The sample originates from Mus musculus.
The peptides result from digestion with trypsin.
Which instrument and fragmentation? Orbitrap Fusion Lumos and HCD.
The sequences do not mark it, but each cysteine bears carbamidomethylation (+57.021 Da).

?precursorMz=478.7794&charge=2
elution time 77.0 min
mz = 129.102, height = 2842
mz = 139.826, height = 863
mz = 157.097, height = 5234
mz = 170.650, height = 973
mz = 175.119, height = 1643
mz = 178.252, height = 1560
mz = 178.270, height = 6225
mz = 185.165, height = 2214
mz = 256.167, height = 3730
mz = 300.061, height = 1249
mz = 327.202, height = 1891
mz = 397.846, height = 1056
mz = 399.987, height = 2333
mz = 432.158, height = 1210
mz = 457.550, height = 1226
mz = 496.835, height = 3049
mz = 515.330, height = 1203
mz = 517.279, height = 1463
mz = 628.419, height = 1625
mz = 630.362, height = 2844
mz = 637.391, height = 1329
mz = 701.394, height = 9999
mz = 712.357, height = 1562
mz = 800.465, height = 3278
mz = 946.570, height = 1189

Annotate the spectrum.
ion	m/z
a1	129.102
b1	157.097
y1	175.119
b2	256.167
b3	327.202
y4	517.279
y5	630.362
y6	701.394
y7	800.465

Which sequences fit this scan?
  [Carbamyl]-LVALNLDR [fairly confident, 90%]

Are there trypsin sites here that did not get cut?
None.